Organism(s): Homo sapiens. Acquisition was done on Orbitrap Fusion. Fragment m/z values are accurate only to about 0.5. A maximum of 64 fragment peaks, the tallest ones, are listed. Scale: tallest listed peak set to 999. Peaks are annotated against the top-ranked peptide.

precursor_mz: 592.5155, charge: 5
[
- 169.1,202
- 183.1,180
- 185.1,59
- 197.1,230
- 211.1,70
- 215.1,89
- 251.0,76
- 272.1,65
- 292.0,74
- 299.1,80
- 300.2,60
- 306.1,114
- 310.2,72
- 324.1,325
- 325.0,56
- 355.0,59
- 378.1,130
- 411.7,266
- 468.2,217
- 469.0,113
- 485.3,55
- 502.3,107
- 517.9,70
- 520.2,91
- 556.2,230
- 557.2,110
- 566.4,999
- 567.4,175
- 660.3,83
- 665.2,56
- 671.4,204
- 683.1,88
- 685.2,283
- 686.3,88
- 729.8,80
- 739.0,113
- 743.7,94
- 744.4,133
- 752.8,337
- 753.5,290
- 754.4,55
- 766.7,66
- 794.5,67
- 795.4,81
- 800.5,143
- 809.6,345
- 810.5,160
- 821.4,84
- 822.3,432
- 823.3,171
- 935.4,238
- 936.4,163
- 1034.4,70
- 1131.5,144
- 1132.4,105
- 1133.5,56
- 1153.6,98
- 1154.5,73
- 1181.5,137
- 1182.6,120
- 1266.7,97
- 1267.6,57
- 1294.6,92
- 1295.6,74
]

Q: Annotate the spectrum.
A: y1 (185.1) | y2 (299.1) | y5 (556.2) | y6 (685.2) | y7 (822.3) | y7^2 (411.7) | y8 (935.4) | y8^2 (468.2) | y9 (1034.4) | y9^2 (517.9) | y10 (1131.5) | y10^2 (566.4) | b3 (324.1) | b4^2 (211.1) | b5 (520.2) | b6 (683.1) | b13^2 (752.8) | b2-18 (169.1) | b3-18 (306.1) | b6-18 (665.2) | b12^2 or y12^2 (671.4) | b14-18^2 or y14-18^2 (800.5) | y14^2 or b14^2 (809.6) | b23^2 or b11-18 (1266.7) | y5 iso1 (557.2) | y6 iso1 (686.3) | y7 iso1 (823.3) | y8 iso1 (936.4) | y10 iso1 (1132.4)

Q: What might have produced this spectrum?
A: EGHPVYPQLR[Label:13C(6)15N(4)]PGYIPIPVLHEGAENR[Label:13C(6)15N(4)]
ID confidence: confident

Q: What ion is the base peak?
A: m/z: 566.4 | Ion: y10^2 | Description: the last 10 residues (PVLHEGAENR), charge 2+

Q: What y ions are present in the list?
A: y1, y2, y5, y6, y7, y8, y9 and y10.

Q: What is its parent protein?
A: BAG family molecular chaperone regulator 3 (BAG3, O95817), residues 81 to 106.

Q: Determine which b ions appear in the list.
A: b3, b4, b5, b6 and b13.